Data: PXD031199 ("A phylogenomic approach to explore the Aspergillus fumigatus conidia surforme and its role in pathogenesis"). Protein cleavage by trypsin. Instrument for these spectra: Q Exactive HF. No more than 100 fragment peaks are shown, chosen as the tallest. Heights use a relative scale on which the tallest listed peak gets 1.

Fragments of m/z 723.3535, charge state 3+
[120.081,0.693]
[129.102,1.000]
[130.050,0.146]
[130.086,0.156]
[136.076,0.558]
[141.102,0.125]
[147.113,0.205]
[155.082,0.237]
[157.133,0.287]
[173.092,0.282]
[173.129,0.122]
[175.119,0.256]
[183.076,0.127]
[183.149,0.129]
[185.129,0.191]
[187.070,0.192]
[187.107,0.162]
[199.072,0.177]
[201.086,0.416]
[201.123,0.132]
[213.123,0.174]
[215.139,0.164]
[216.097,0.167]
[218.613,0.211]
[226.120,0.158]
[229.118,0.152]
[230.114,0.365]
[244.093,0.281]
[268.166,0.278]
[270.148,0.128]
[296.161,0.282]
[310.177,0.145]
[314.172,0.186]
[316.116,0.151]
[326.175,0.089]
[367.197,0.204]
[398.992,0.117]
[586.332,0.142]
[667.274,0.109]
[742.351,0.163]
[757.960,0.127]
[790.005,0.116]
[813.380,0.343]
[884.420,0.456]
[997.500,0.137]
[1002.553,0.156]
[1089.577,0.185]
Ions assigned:
| m/z | ion |
|---|---|
| 147.113 | y_1 +K |
| 742.351 | y_7 |
| 813.380 | y_8 +A |
| 884.420 | y_9 +A |
| 997.500 | y_10 +I |
| 201.086 | b_2 +EA |
| 314.172 | b_3 +I |
| 129.102 | y_1-H2O |
| 130.086 | y_1-NH3 |
| 201.123 | y_2-NH3 |
| 183.076 | b_2-H2O |
| 296.161 | b_3-H2O |
| 367.197 | b_4-H2O |
| 173.092 | a_2 |
| 316.116 | EGE internal |
Top candidate: EAIALTQEGEEIAANGSHEAK
Confidence: probable, 90%
Molecular formula: C90H146N26O36
Monoisotopic mass: 2167.0393 Da
Error: -0.3 ppm
Matched intensity: 39%
Bond coverage: 7 of 20
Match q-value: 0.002
Observed mass: 2167.039 Da